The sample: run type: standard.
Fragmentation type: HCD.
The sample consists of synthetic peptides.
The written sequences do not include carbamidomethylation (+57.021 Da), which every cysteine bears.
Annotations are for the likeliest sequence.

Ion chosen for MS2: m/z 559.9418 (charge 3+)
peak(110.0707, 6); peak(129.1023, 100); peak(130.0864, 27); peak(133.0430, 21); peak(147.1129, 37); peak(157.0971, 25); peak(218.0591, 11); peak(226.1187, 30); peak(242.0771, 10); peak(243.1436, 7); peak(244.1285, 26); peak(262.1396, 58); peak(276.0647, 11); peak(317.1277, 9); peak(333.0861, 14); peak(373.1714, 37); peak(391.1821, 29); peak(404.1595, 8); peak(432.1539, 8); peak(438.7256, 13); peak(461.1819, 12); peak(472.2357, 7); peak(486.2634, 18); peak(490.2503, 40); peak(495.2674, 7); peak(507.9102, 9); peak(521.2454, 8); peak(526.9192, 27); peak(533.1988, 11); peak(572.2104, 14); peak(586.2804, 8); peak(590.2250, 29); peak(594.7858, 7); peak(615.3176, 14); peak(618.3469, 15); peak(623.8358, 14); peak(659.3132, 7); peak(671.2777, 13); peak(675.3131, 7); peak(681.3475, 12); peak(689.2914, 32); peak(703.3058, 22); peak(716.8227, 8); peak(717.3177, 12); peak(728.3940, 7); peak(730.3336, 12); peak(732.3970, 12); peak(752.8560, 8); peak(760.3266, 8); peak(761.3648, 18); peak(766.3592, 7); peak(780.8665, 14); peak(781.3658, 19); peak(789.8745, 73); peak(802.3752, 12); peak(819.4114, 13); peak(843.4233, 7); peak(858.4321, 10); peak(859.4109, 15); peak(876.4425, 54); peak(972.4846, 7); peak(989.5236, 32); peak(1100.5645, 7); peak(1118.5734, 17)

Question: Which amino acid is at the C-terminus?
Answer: Lysine, i.e. K.

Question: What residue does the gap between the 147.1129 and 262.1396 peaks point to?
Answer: The gap amounts to 115.0267; the matching residue is aspartate (D) at residue mass 115.0269.

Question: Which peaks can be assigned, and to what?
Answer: 129.1023 [a2+], 789.8745 [y14++], 262.1396 [y2+], 876.4425 [y8+], 490.2503 [y4+], 373.1714 [y3-H2O+], 147.1129 [y1+], 689.2914 [b6+], 989.5236 [y9+], 391.1821 [y3+], 526.9192 [y14+++], 130.0864 [y1-NH3+], 244.1285 [y2-H2O+], 157.0971 [b2+], 133.0430 [C(cam) immonium], 781.3658 [y14-NH3++], 761.3648 [y13++], 486.2634 [y9-H2O++], 1118.5734 [y10+], 618.3469 [y5+], 623.8358 [y11++], 780.8665 [y14-H2O++], 333.0861 [internal-GCD], 615.3176 [y11-NH3++], 671.2777 [b6-H2O+], 438.7256 [y8++], 461.1819 [internal-GCDK], 802.3752 [b7+], 681.3475 [y12++], 218.0591 [internal-GC], 276.0647 [internal-CD], 533.1988 [internal-CDKE], 858.4321 [y8-H2O+], 317.1277 [b3+], 507.9102 [y13+++], 752.8560 [y13-NH3++], 432.1539 [b4+], 404.1595 [a4+], 495.2674 [y9++], 1100.5645 [y10-H2O+], 766.3592 [b14++], 594.7858 [b11++], 472.2357 [y4-H2O+], 243.1436 [internal-NK]

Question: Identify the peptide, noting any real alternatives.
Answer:
  VGCDKEIGSNKVEDK (99%)